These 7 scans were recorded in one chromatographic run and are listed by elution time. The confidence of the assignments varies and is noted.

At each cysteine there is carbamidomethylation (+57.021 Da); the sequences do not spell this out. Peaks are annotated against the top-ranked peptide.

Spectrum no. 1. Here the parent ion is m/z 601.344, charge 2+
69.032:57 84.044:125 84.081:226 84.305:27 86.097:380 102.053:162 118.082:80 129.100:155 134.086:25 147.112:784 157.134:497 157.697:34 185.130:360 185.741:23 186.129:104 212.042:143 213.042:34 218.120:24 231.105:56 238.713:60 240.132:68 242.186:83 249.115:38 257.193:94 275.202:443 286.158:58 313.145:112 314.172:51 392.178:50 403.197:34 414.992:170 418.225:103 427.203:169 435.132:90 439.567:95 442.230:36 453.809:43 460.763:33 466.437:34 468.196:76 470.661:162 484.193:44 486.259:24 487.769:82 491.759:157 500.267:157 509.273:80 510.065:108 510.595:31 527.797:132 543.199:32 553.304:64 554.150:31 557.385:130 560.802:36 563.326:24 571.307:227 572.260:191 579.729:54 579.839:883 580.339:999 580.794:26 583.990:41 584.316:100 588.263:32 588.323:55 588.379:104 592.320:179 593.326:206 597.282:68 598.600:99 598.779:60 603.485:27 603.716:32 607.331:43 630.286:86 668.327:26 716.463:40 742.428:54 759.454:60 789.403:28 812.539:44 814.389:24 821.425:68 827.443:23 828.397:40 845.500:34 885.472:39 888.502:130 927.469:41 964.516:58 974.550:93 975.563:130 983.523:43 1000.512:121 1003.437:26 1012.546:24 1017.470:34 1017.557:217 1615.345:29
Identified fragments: none
Interpretation: unassigned

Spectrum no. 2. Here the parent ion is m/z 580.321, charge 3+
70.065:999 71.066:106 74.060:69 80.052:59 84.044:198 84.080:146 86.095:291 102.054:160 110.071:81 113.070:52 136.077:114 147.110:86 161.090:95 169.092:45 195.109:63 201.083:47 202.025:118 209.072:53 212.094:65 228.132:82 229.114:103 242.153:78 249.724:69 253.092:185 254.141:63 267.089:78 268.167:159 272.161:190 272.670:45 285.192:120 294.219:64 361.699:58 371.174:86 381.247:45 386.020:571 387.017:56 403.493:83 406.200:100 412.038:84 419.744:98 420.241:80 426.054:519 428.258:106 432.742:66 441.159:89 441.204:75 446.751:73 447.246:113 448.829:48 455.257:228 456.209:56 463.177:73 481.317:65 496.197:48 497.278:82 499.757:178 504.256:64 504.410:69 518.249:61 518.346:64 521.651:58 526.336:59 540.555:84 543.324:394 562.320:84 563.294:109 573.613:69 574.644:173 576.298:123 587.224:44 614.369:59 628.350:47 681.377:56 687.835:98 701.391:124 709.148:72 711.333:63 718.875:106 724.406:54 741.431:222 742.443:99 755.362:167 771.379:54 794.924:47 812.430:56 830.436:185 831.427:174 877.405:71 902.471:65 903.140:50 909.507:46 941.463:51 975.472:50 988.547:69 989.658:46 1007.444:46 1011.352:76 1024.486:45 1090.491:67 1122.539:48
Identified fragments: y5 (543.32), y5++ (272.16), y6 +A (614.37), y7 +S (701.39), y8 +E (830.44), y10++ +PA (499.76), b2 +K(carb)I (285.19), b5 +IGA (526.34), b7 +TN (741.43), b8++ +P (419.74), b9 +A (909.51), b9++ (455.26), b11++ +ES (563.29), y4-H2O (428.26), y8-H2O (812.43), y15-H2O++ (718.88), b2-NH3 (268.17), b3-NH3 (381.25), b7-NH3 (724.41), b9-NH3++ (446.75), prec-NH3+++ (574.64), internal-PAESA (456.21), P immonium (70.07), T immonium (74.06), E-H2O immonium (84.04), L/I immonium (86.10), E immonium (102.05)
Interpretation: K(carb)IIGATNPAESAPGTIR (prob. 0.85)
Modified residues: carbamylation on K1
Formula: C74H127N23O25
Calculated mass: 1737.9373 Da
Source protein: Nucleoside diphosphate kinase (L484_001634, W9SL33)
Residues whose order the peaks leave open: K1-I2, I3-A5, T6-N7, P13-R17

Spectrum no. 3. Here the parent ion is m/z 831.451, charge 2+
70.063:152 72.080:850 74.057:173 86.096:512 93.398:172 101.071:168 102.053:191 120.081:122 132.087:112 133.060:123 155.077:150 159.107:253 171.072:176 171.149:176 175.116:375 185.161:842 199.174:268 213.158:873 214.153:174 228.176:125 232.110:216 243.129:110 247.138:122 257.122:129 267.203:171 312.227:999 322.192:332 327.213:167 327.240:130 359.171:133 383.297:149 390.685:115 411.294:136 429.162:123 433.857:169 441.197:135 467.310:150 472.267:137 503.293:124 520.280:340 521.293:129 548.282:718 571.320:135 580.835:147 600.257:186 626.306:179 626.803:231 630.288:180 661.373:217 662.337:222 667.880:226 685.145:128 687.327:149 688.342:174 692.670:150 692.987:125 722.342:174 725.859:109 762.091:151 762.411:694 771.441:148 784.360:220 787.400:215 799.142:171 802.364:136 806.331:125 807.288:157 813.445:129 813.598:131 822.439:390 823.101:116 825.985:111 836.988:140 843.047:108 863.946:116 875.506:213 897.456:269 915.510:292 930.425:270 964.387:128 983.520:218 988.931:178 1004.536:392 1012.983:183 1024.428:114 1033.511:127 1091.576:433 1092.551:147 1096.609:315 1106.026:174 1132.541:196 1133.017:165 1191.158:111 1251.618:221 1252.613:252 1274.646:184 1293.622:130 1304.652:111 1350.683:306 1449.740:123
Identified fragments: y1 +R (175.12), y2 +F (322.19), y4 +PT(fo) (548.28), y5 +I (661.37), y6 +T (762.41), y7 +L (875.51), y8 +E (1004.54), y9 +S (1091.58), y10 +C (1251.62), y10++ (626.31), y11 +V (1350.68), y12 +V (1449.74), b2 +VL (213.16), b3 +V (312.23), b4 +V (411.29), b5 +C (571.32), b7 +SE (787.40), b9-H2O (983.52), b10-H2O (1096.61), prec-H2O++ (822.44), P immonium (70.06), V immonium (72.08), L/I immonium (86.10), F immonium (120.08), y10++ M+1 (626.80), y10 M+1 (1252.61)
Interpretation: VLVVCSELTIPT(fo)FR (prob. 0.85)
Modified residues: formylation on T12
Formula: C75H124N18O22S
Calculated mass: 1660.8858 Da
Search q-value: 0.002
Residues whose order the peaks leave open: V1-L2, P11-T12

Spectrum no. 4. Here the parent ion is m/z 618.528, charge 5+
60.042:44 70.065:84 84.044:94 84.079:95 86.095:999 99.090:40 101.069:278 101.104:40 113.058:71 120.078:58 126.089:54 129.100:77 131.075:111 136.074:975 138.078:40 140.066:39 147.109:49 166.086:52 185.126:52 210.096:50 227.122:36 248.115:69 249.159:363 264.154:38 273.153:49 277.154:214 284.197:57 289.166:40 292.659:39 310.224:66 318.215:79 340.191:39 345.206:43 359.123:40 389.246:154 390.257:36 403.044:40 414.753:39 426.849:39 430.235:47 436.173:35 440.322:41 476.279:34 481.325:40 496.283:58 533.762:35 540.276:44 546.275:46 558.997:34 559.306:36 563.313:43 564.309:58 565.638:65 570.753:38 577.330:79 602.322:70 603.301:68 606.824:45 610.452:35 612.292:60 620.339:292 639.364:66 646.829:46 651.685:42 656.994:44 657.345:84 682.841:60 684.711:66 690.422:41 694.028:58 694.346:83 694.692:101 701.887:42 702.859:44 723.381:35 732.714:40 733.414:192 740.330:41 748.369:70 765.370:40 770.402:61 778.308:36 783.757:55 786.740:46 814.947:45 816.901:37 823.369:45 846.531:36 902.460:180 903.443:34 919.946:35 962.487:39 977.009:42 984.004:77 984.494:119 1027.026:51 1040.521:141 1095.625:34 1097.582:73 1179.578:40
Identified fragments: y2 +K(carb)K (318.22), y3 +A (389.25), y4 +S (476.28), y5 +S (563.31), y6 +G (620.34), y7 +L (733.41), y21+++ (783.76), b2 +YL (277.15), b7 (740.33), b17++ (919.95), b19++ +IQ (1040.52), b19+++ (694.03), b20+++ +Y (748.37), y1-H2O (129.10), y5-NH3 (546.28), y5-H2O++ (273.15), y6-H2O (602.32), y6-NH3 (603.30), y8-H2O++ (414.75), y9-H2O++ (496.28), b8-H2O (823.37), a2 (249.16), internal-LA (185.13), internal-LLG (284.20), P immonium (70.07), Q-NH3 immonium (84.04), K-NH3 immonium (84.08), L/I immonium (86.10), F immonium (120.08), Y immonium (136.07)
Interpretation: YLGGDSFTLADLHHLPTIQYLLGSSAK(carb)K (prob. 0.40)

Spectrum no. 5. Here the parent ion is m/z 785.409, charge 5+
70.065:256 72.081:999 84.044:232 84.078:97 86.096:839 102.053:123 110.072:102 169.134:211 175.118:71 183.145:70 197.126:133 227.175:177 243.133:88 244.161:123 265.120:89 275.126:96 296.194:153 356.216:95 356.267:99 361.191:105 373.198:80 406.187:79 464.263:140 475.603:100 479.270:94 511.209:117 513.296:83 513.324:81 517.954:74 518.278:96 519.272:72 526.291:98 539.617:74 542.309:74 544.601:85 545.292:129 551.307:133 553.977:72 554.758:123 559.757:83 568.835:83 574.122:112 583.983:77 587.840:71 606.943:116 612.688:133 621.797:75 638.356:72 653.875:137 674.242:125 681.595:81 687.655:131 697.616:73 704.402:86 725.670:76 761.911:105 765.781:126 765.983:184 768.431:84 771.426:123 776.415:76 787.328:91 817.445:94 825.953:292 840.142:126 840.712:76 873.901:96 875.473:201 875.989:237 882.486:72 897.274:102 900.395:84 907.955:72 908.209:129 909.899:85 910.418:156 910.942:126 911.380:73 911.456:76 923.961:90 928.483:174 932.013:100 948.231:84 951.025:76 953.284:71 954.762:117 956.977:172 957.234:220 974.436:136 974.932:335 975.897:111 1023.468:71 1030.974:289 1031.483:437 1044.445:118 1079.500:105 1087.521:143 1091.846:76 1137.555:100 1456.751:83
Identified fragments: y2 +PK (244.16), y14++ (909.90), y15++ +E (974.44), y16++ +L (1030.97), y17++ +I (1087.52), b2 +VP (197.13), b3 +V (296.19), b9++ (513.30), b12++ +PLA (653.88), b13+++ +E (479.27), b14++ +S (761.91), b15++ +Q (825.95), b16++ +V (875.47), b16+++ (583.98), b17++ +I (932.01), b25++ (1456.75), b15-NH3++ (817.45), a2 (169.13), internal-ILE (356.22), internal-ILEY (519.27), P immonium (70.07), V immonium (72.08), E-H2O immonium (84.04), K-NH3 immonium (84.08), L/I immonium (86.10), E immonium (102.05), H immonium (110.07), y16++ M+1 (1031.48)
Interpretation: VPVLVHHDKPLAESQVILEYIDETWENYPILPK, carrying a calcium ion in place of two protons (+37.947 Da) at an undetermined site (prob. 0.40)

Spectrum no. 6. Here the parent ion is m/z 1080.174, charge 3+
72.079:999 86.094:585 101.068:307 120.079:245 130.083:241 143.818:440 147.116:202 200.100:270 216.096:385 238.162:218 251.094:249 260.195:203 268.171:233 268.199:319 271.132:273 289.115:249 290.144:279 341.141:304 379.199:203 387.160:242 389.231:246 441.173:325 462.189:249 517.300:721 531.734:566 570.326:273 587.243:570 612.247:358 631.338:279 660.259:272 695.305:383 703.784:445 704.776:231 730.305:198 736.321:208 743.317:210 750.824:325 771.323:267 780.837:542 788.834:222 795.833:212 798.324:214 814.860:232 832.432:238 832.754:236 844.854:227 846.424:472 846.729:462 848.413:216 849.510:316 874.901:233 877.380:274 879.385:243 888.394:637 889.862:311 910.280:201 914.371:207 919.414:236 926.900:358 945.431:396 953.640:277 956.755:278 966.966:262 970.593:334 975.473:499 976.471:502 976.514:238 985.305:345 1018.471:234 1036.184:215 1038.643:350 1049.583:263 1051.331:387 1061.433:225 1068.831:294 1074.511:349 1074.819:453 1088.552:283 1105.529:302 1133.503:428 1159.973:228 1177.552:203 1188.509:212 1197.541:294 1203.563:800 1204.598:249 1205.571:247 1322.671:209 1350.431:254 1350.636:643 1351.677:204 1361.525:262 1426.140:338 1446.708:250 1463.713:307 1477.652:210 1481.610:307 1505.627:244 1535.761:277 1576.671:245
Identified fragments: y1 +K (147.12), y2 +L (260.20), y4 +QE (517.30), y5 +N (631.34), y7 +NT (846.42), y8 +E (975.47), y9 +L (1088.55), y10 +D (1203.56), y11 +F (1350.64), y12 +I (1463.71), b8 (914.37), b9 +F (1061.43), b11++ +EE (660.26), b12++ +S (703.78), b13 +V (1505.63), b14 +A (1576.67), b14++ (788.83), b16++ +QA (888.39), b18++ +IF (1018.47), y12-NH3 (1446.71), b3-H2O (341.14), b10-NH3++ (587.24), b16-H2O++ (879.39), b21-NH3++ (1188.51), prec-NH3+++ (1074.51), V immonium (72.08), L/I immonium (86.09), F immonium (120.08), y8 M+1 (976.47)
Interpretation: DKDAEPT(fo)EFEESVAQAIFDLENTNQELK (prob. 0.75); else (fo)-DKDAEPTEFEESVAQAIFDLENTNQELK (prob. 0.15)
Source protein: 40S ribosomal protein S7 (L484_019950, W9R7J6)

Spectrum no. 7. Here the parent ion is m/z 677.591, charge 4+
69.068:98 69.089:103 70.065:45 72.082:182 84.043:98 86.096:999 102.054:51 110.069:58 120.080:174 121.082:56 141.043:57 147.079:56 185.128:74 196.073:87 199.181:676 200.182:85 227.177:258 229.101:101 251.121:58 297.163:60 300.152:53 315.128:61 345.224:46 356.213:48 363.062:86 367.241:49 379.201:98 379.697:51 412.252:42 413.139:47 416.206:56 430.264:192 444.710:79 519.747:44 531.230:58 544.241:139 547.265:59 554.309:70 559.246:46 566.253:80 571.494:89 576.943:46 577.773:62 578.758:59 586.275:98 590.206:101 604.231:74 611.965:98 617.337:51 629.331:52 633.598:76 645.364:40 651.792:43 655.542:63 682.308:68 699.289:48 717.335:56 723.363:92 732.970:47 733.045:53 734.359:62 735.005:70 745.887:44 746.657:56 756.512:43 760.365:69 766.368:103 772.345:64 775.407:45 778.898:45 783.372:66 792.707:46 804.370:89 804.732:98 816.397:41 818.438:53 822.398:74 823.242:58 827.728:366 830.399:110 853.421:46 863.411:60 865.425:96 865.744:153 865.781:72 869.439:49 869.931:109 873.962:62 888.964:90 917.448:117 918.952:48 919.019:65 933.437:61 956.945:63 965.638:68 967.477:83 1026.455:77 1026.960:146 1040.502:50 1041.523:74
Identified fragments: none
Interpretation: no confident match

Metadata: This one is from Morus alba. Sample conditions: material: suspension culture cells; extract: total protein, phenol extraction, tryptic digest. The proteins were cleaved with trypsin. Instrument: 6550 iFunnel Q-TOF LC/MS; fragmentation: CID.